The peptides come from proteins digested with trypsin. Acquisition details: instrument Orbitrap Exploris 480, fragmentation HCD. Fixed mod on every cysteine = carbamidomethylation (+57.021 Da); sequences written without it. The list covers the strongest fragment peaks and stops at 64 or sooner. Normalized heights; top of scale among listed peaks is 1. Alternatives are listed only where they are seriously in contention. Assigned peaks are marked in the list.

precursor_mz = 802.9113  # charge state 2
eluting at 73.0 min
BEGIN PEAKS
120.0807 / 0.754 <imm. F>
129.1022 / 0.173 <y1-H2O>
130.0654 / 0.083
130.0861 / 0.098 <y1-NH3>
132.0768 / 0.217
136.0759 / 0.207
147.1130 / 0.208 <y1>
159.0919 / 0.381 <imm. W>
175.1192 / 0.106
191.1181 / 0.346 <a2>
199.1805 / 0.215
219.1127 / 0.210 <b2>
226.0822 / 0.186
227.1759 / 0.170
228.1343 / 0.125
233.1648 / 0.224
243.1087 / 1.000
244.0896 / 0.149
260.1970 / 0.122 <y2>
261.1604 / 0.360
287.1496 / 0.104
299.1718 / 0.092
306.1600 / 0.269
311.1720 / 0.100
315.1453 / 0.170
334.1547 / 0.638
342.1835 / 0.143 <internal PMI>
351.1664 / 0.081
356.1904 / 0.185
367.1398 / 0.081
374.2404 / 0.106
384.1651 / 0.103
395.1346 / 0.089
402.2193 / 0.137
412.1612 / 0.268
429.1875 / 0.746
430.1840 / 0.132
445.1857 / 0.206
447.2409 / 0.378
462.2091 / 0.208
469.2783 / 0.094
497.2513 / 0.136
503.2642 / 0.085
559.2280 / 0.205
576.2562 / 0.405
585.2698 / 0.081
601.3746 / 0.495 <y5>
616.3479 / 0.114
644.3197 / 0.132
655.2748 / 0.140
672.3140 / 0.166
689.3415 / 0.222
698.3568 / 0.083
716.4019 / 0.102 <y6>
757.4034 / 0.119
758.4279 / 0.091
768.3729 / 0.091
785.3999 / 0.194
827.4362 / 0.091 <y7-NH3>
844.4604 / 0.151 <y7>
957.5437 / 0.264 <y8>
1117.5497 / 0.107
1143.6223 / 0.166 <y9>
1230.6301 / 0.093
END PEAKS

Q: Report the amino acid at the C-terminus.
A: Lysine (K)

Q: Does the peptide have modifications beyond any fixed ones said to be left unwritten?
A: No, nothing to report.

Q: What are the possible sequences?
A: AFDQWLQDPMIIK
Confidence: 0.99

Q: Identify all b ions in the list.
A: b2.

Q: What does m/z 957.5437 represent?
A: It is y8 at m/z 957.5437: the last 8 residues (LQDPMIIK), charge 1+.

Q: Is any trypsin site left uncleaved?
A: Missed cleavages: none.